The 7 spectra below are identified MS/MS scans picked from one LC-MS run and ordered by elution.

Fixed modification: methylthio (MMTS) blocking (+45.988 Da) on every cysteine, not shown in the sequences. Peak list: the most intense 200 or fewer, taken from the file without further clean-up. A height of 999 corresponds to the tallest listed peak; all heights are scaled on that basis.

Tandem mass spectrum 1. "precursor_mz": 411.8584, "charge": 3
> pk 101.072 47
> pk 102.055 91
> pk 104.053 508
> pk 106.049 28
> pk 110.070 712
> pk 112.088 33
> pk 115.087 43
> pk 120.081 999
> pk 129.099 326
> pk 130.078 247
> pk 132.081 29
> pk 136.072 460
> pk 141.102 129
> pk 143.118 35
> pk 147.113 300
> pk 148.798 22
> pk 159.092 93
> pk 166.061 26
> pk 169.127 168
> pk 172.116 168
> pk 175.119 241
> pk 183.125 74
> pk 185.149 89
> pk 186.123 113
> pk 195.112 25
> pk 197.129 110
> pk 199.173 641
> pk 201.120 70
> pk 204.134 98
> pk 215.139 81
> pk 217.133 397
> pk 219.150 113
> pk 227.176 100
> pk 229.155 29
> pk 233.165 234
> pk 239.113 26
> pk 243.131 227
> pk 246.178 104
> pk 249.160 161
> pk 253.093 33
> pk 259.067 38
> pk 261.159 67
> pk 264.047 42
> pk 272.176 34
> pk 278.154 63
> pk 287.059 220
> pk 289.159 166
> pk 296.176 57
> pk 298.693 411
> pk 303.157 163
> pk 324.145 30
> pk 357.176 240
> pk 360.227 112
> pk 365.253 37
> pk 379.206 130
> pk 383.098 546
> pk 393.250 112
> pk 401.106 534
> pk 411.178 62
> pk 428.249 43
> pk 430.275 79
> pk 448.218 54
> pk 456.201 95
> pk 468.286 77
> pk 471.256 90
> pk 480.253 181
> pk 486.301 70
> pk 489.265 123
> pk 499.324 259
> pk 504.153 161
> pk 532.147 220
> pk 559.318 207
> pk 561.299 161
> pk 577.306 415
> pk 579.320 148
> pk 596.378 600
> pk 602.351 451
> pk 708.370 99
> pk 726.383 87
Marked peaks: 102.055 -> immonium E | 104.053 -> immonium M | 110.070 -> immonium H | 147.113 -> y1 | 229.155 -> y2-NH3 | 246.178 -> y2 | 259.067 -> a2 | 287.059 -> b2 | 357.176 -> int(LEN) | 360.227 -> y3 | 383.098 -> b3-H2O | 401.106 -> b3 | 471.256 -> y4-H2O | 489.265 -> y4 | 504.153 -> a4 | 532.147 -> b4 | 602.351 -> y5
Shortlist:
1. HCNMVLENVK picked at isotope +1 [0.99]

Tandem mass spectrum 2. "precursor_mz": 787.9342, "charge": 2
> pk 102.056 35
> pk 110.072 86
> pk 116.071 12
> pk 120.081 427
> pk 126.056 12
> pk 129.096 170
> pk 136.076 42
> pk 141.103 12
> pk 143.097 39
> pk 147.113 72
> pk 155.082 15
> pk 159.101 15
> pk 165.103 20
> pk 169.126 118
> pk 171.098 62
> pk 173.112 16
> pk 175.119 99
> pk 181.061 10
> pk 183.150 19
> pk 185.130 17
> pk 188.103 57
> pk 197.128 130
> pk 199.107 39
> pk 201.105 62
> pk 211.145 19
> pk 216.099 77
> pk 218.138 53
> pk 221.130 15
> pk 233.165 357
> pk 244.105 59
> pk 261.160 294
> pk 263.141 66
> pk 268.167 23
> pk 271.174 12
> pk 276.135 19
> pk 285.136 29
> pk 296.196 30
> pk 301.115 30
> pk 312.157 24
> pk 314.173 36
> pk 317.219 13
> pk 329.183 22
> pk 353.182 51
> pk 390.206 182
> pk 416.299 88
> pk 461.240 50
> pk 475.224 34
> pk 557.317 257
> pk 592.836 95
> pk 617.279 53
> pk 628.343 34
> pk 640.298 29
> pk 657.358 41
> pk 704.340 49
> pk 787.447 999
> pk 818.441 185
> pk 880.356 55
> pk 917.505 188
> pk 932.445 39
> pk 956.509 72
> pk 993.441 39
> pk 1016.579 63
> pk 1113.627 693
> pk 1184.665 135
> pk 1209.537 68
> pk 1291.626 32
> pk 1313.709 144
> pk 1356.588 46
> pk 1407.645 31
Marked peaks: 102.056 -> immonium E | 120.081 -> immonium F | 175.119 -> y1 | 197.128 -> int(PV) | 233.165 -> a2 | 261.160 -> b2 | 268.167 -> int(APV) | 271.174 -> y2-NH3 | 296.196 -> int(PVV) | 314.173 -> int(LEA) | 390.206 -> b3 | 416.299 -> y3 | 461.240 -> b4 | 557.317 -> y10 2+ | 592.836 -> y11 2+ | 657.358 -> b6 | 818.441 -> y7 | 917.505 -> y8 | 1016.579 -> y9 | 1113.627 -> y10 | 1184.665 -> y11 | 1313.709 -> y12
Shortlist:
1. FLEAPVVSEADKLR picked at isotope +1 [0.99]

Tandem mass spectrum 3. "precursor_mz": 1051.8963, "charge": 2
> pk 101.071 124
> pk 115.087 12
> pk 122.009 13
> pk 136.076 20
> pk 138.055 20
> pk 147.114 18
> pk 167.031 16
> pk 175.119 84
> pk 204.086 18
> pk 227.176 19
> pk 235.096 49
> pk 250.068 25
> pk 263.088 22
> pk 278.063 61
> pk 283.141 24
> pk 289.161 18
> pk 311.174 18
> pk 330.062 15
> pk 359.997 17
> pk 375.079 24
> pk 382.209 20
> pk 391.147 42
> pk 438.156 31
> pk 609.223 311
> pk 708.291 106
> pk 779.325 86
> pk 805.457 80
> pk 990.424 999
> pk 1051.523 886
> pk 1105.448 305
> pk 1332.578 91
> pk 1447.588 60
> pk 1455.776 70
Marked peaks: 101.071 -> immonium Q | 175.119 -> y1 | 235.096 -> a2 | 250.068 -> int(CQ-CO) | 263.088 -> b2 | 278.063 -> int(CQ) | 283.141 -> int(PNA) | 289.161 -> y2 | 382.209 -> int(PNAV) | 391.147 -> b3 | 438.156 -> y3 | 609.223 -> y5 | 708.291 -> y6 | 779.325 -> y7 | 990.424 -> y9 | 1105.448 -> y10 | 1332.578 -> y12 | 1447.588 -> y13
Shortlist:
1. LCQCNDNIDPNAVGNCNR picked at isotope +2 [0.95]

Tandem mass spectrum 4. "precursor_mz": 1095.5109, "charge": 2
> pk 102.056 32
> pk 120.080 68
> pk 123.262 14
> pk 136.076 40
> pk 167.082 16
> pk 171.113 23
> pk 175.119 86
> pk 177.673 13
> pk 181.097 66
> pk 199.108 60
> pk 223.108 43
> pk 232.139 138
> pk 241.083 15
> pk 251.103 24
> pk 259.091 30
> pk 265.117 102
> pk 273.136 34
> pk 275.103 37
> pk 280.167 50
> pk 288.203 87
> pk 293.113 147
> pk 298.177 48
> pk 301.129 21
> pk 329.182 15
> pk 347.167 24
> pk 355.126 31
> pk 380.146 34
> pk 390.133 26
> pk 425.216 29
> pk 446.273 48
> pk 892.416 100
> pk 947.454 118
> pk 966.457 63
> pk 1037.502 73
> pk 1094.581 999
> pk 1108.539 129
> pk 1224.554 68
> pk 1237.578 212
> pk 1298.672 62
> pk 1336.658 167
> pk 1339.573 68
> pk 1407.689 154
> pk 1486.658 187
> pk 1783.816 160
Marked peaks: 102.056 -> a1 | 120.080 -> immonium F | 136.076 -> immonium Y | 171.113 -> int(PT-CO) | 175.119 -> y1 | 181.097 -> int(PT-H2O) | 199.108 -> int(PT) | 223.108 -> int(YS-CO) | 232.139 -> y2 | 251.103 -> int(YS) | 265.117 -> a2 | 275.103 -> b2-H2O | 280.167 -> int(PTV-H2O) | 293.113 -> b2 | 298.177 -> int(PTV) | 347.167 -> y3 | 892.416 -> y16 2+ | 947.454 -> y9 | 1224.554 -> y11 | 1339.573 -> y12 | 1486.658 -> y13 | 1783.816 -> y16
Shortlist:
1. EYIPTVFDNYSAQNTVDGR picked at isotope +1 [0.99]

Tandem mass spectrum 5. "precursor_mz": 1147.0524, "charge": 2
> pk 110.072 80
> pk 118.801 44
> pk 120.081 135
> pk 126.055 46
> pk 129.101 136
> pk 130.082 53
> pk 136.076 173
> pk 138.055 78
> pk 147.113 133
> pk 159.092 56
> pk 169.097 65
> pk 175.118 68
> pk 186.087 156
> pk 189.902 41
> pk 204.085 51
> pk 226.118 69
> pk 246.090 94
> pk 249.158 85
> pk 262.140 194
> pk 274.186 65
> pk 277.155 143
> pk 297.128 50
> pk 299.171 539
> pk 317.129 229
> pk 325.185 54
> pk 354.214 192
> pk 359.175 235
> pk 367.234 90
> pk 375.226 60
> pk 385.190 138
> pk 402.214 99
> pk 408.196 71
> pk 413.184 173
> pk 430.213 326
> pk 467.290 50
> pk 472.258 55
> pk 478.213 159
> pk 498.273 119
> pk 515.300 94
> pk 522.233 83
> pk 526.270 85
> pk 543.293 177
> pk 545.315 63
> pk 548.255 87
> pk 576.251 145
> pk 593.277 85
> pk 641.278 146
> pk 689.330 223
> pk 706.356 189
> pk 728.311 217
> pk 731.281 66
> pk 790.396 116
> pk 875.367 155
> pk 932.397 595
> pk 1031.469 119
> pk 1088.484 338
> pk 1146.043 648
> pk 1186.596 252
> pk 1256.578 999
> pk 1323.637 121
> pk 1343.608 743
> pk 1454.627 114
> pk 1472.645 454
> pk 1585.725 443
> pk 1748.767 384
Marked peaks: 120.081 -> immonium F | 129.101 -> y1-H2O | 136.076 -> immonium Y | 147.113 -> y1 | 169.097 -> int(PA) | 186.087 -> int(AN) | 226.118 -> int(PAG) | 246.090 -> int(NM) | 249.158 -> int(LY-CO) | 262.140 -> y2 | 277.155 -> int(LY) | 299.171 -> b3 | 317.129 -> int(ANM) | 325.185 -> int(PAGV) | 359.175 -> int(NML) | 402.214 -> a4 | 408.196 -> int(MLY) | 413.184 -> b4-NH3 | 430.213 -> b4 | 478.213 -> y4 | 515.300 -> a5 | 522.233 -> int(NMLY) | 526.270 -> b5-NH3 | 543.293 -> b5 | 641.278 -> y5 | 689.330 -> b6-NH3 | 706.356 -> b6 | 728.311 -> y6 | 875.367 -> y7 | 932.397 -> y8 | 1031.469 -> y9 | 1088.484 -> y10 | 1146.043 -> p 2+ | 1186.596 -> b11-NH3 | 1256.578 -> y12 | 1343.608 -> y13 | 1454.627 -> y14-H2O | 1472.645 -> y14 | 1585.725 -> y15
Shortlist:
1. IANMLYLESPAGVGFSYSEDK picked at isotope +2 [0.99]

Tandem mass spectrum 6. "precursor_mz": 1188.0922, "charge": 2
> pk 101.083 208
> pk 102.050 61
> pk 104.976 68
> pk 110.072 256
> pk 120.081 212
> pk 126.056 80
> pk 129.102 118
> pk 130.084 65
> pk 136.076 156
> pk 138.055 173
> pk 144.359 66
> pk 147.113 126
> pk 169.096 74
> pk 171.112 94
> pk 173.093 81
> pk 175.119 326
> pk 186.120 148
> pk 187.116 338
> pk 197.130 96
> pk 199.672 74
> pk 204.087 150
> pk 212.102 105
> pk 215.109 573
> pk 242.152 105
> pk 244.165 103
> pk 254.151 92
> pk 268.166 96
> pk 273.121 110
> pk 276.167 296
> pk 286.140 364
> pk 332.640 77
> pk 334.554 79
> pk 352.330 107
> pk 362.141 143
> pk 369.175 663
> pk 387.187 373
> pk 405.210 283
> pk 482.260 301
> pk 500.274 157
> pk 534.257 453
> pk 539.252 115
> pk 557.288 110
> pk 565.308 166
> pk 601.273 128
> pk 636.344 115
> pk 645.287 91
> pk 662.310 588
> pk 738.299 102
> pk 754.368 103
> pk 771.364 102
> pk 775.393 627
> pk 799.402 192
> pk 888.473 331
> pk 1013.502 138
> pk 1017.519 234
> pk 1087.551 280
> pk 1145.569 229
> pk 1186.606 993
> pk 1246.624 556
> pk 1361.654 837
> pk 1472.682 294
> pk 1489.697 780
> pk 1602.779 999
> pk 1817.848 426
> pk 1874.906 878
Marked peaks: 171.112 -> int(VA) | 173.093 -> int(AT) | 175.119 -> y1 | 242.152 -> int(QL) | 273.121 -> int(GSQ) | 276.167 -> y2 | 286.140 -> b3 | 369.175 -> b4-H2O | 387.187 -> b4 | 405.210 -> y3 | 482.260 -> b5-H2O | 500.274 -> b5 | 534.257 -> y4 | 557.288 -> b6 | 645.287 -> y5-NH3 | 662.310 -> y5 | 754.368 -> b8-H2O | 775.393 -> y6 | 888.473 -> y7 | 1017.519 -> y8 | 1145.569 -> y9 | 1246.624 -> y10 | 1361.654 -> y11 | 1472.682 -> y12-NH3 | 1489.697 -> y12 | 1602.779 -> y13 | 1874.906 -> y16
Shortlist:
1. DVATLGSQLQDTQELLQEETR picked at isotope +1 [0.99]

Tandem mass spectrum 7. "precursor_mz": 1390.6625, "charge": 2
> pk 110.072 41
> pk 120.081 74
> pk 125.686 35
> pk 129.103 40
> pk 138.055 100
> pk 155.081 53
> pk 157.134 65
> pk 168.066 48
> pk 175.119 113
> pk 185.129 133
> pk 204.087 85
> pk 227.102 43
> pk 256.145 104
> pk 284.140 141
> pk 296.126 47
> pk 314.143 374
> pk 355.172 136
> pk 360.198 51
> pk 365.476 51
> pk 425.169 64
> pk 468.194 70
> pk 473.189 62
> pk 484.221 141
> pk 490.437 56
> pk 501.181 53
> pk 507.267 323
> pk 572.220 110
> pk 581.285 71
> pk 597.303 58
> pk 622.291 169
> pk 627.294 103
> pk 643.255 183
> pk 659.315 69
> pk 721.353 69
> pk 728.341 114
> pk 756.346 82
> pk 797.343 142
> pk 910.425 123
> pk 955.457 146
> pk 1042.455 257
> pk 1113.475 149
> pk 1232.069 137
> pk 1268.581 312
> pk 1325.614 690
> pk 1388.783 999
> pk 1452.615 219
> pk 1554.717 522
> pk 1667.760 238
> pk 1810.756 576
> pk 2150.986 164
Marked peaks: 120.081 -> immonium F | 157.134 -> a2 | 175.119 -> y1 | 185.129 -> b2 | 355.172 -> int(PWA) | 360.198 -> y3 | 507.267 -> y4 | 597.303 -> int(PWAEI) | 622.291 -> y5 | 627.294 -> b6 | 721.353 -> y6 | 910.425 -> b8 | 955.457 -> y8 | 1268.581 -> y11 | 1325.614 -> y12 | 1554.717 -> y14 | 2150.986 -> y19
Shortlist:
1. LAEPTDPWAEITQGPSESFVDFANR picked at isotope +3 [0.99]

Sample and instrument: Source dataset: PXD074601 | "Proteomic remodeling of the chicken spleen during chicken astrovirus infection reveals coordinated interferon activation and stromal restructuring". The sample was sourced from Gallus gallus. Sample conditions: strain: specific-pathogen-free White Leghorn; material: spleen; time: 4 days post-infection. The proteins were cleaved with trypsin. The mass spectrometer used for acquisition was Q Exactive.